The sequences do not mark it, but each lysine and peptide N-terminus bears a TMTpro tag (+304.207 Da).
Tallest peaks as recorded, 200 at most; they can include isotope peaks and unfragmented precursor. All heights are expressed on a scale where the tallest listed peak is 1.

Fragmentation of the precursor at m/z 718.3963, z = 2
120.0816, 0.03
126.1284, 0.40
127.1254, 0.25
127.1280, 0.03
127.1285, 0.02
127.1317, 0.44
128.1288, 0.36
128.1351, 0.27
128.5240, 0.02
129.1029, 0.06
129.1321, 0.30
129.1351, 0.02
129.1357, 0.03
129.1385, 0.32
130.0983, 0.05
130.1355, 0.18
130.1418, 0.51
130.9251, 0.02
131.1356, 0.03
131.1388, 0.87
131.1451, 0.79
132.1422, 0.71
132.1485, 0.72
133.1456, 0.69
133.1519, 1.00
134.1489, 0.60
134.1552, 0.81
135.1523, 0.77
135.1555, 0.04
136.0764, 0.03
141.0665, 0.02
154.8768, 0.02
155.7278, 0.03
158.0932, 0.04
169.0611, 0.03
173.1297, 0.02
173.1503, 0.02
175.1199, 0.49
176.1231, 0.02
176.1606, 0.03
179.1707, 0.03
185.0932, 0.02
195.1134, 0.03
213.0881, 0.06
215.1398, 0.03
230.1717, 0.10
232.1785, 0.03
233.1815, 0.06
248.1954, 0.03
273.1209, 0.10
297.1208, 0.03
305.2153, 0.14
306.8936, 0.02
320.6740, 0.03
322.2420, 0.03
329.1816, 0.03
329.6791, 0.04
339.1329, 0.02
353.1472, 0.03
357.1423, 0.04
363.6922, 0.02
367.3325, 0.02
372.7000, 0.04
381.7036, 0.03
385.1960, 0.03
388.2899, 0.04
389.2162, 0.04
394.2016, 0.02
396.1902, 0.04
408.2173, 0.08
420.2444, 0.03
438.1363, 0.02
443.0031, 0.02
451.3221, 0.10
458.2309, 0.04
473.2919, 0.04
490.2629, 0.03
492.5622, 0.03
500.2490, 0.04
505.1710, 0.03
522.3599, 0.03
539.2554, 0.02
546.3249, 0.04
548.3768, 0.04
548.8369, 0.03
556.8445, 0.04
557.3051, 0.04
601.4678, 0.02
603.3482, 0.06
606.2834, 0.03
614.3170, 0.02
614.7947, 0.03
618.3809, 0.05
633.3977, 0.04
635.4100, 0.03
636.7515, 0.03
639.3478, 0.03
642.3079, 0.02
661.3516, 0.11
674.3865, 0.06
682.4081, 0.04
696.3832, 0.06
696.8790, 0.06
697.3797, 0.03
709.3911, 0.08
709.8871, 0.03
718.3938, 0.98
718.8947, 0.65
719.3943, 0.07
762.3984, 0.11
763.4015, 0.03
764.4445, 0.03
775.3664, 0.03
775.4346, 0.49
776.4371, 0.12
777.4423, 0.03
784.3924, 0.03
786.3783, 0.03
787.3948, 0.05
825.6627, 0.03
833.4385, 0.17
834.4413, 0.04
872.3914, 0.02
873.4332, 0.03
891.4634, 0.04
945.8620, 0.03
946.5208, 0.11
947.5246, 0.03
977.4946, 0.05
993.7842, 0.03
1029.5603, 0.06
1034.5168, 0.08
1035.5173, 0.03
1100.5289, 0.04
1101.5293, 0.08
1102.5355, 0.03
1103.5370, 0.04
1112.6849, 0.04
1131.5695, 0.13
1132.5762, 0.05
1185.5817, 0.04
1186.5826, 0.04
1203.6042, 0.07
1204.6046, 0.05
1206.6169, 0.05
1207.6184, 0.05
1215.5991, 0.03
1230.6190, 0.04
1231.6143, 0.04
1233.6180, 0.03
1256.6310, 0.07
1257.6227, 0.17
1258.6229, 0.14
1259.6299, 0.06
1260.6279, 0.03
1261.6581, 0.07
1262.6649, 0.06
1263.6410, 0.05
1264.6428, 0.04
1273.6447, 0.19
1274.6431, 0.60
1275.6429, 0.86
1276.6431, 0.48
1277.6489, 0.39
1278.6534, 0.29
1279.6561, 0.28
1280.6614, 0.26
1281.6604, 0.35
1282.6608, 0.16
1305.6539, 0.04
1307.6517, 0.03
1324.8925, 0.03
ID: PGSDTALTVDR
Certainty: 0.99
Mods: only the fixed ones | Elemental formula: C54[13C]7H103N15[15N]2O22 | Bond coverage: 9 of 10 | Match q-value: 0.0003 | Source protein: Transmembrane and coiled-coil domain protein 3 (Tmcc3, Q8R310) | Location: 2-12 | Organism: Mus musculus | Order not fixed by the main ion series: V9-D10
Assignments: 126.1284 (reporter ion), 127.1254 (reporter ion), 127.1280 (reporter ion), 127.1285 (reporter ion), 127.1317 (reporter ion), 128.1288 (reporter ion), 128.1351 (reporter ion), 129.1321 (reporter ion), 129.1351 (reporter ion), 129.1357 (reporter ion), 129.1385 (reporter ion), 130.1355 (reporter ion), 130.1418 (reporter ion), 131.1356 (reporter ion), 131.1388 (reporter ion), 131.1451 (reporter ion), 132.1422 (reporter ion), 132.1485 (reporter ion), 133.1456 (reporter ion), 133.1519 (reporter ion), 134.1489 (reporter ion), 134.1552 (reporter ion), 135.1523 (reporter ion), 135.1555 (reporter ion), 158.0932 (y1-NH3), 175.1199 (y1), 176.1231 (y1 iso1), 273.1209 (y2-NH3), 305.2153 (intact tag), 329.1816 (y6-NH3^2), 389.2162 (y3), 490.2629 (y4), 546.3249 (b3), 603.3482 (y5), 661.3516 (b4), 674.3865 (y6), 709.3911 (precursor-H2O^2), 709.8871 (precursor-H2O^2 iso1), 718.3938 (precursor^2), 718.8947 (precursor^2 iso1), 719.3943 (precursor^2 iso2), 762.3984 (b5), 763.4015 (b5 iso1), 775.4346 (y7), 776.4371 (y7 iso1), 777.4423 (y7 iso2), 833.4385 (b6), 834.4413 (b6 iso1), 873.4332 (y8-NH3), 946.5208 (b7), 947.5246 (b7 iso1), 977.4946 (y9), 1029.5603 (b8-H2O), 1034.5168 (y10), 1035.5173 (y10 iso1), 1261.6581 (b10), 1262.6649 (b10 iso1)

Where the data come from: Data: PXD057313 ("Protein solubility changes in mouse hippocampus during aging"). The sample under study is from Mus musculus. Proteins were proteolysed with trypsin. Precursors were fragmented using HCD; instrument: Orbitrap Exploris 480.